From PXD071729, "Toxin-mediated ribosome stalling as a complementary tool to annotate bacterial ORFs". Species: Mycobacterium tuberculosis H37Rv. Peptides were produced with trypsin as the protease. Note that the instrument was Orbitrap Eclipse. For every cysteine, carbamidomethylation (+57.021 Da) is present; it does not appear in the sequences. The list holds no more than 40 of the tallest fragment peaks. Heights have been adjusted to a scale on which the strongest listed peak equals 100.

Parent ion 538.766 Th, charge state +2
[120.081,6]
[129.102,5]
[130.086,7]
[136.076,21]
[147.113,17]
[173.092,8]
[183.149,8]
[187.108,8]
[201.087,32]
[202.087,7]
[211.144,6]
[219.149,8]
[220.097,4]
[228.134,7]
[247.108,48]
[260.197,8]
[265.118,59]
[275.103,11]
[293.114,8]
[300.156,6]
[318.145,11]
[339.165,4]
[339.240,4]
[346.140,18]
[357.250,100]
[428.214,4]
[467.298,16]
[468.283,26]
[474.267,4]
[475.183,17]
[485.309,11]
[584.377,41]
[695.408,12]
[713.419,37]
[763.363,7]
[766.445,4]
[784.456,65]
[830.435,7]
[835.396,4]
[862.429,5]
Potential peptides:
* DVVGEFGPEK | 90%
PTMs: none
Theoretical neutral mass: 1075.5186 Da
Bonds covered: 3 of 9
Precursor neutral mass: 1075.517 Da
Ion assignments:
- y1, 147.113
- y7, 763.363
- y8, 862.429
- y1-H2O, 129.102
- y1-NH3, 130.086
- a2, 187.108
- F immonium, 120.081
Apparently also in the isolation window: EYAEVQPLK (2+), giving y2 260.197, b2 293.114, y3 357.250, y4 485.309, y5 584.377, y6 713.419, y7 784.456